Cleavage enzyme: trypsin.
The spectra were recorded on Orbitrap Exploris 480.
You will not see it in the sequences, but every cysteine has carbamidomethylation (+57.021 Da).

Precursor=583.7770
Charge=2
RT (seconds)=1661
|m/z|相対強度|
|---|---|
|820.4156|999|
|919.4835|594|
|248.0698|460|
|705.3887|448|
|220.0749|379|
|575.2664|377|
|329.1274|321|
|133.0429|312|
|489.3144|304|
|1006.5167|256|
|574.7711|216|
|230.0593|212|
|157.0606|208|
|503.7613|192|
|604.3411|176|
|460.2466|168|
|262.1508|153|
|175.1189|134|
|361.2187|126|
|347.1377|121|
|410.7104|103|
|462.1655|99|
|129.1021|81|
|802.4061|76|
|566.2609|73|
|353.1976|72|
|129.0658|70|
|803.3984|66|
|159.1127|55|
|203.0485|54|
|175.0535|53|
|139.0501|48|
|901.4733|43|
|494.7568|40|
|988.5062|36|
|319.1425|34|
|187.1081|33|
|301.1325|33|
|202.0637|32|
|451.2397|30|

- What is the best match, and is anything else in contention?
  CSVDTDKVSR (very strong)

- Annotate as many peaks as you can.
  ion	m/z
y1	175.1189
y2	262.1508
y3	361.2187
y4	489.3144
y5	604.3411
y6	705.3887
y6(2+)	353.1976
y7	820.4156
y7(2+)	410.7104
y8	919.4835
y8(2+)	460.2466
y9	1006.5167
y9(2+)	503.7613
b2	248.0698
b3	347.1377
b4	462.1655
y7-H2O	802.4061
y8-H2O	901.4733
y8-H2O(2+)	451.2397
y9-H2O	988.5062
y9-H2O(2+)	494.7568
b2-H2O	230.0593
b3-H2O	329.1274
a1	133.0429
a2	220.0749
a3	319.1425
precursor-H2O(2+)	574.7711
precursor-NH3(2+)	575.2664
internal SV-CO	159.1127
internal SV	187.1081

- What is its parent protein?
  Sushi domain-containing protein (LOC127362481, A0A8P4GD71), residues 313 to 322.